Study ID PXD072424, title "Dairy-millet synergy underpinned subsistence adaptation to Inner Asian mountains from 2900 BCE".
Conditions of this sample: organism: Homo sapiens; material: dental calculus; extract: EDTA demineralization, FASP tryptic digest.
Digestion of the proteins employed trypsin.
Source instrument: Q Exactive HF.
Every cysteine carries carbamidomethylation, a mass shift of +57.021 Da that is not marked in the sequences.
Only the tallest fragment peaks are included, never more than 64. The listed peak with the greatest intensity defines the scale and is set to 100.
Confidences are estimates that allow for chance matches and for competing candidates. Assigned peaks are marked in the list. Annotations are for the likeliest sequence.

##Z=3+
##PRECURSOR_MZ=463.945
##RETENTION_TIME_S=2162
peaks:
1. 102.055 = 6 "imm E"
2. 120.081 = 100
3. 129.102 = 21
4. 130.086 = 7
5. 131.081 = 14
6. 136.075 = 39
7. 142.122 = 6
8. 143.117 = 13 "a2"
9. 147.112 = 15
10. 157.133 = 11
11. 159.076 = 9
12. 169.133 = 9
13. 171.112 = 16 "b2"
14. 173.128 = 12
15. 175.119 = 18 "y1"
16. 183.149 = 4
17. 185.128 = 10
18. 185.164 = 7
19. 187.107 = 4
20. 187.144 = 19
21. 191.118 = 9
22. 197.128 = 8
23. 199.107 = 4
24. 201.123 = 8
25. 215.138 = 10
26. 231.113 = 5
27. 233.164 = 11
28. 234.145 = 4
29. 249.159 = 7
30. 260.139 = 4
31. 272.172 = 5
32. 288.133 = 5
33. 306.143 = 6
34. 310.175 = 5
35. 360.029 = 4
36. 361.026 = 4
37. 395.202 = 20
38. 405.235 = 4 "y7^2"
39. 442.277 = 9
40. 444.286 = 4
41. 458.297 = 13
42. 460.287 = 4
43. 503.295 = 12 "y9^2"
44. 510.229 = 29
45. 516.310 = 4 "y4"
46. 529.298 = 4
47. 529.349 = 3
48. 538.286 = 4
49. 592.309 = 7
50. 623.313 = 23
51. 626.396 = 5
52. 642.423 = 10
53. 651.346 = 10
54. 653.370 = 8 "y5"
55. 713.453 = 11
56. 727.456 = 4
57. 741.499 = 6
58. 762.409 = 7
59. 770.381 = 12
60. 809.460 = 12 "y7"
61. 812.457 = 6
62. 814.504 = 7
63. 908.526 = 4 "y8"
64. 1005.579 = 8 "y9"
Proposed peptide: VAITPVGVHELVR (confidence 0.90)
Formula: C63H108N18O17 | Share of listed intensity explained: 15% | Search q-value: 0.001